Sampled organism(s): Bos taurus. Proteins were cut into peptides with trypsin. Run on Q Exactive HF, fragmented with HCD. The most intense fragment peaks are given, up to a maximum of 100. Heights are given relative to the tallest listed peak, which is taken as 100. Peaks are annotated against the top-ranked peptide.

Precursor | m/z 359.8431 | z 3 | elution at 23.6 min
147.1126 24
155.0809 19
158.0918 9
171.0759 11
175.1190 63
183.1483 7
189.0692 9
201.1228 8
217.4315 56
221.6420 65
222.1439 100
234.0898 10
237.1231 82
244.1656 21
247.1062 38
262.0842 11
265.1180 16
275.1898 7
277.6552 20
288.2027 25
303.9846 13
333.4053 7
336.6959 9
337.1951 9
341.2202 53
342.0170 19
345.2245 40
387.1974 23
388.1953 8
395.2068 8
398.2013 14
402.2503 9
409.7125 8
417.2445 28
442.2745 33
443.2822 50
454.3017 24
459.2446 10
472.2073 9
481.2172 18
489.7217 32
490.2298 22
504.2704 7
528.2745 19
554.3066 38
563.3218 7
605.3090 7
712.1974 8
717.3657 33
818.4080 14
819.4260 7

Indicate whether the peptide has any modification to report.
Yes, this peptide carries carbamidomethylation on C2.

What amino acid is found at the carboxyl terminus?
Arginine, i.e. R.

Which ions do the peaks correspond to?
y1 +R at 175.1190, y2 +L at 288.2027, y3 +E at 417.2445, y4 +H at 554.3066, y4²⁺ at 277.6552, y5 +Y at 717.3657, y6 +T at 818.4080, y6²⁺ at 409.7125, y7²⁺ +C[+57.0215] at 489.7217, y1-NH3 at 158.0918, y7-NH3²⁺ at 481.2172

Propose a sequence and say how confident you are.
VC[+57.0215]TYHELR
Confidence: 0.99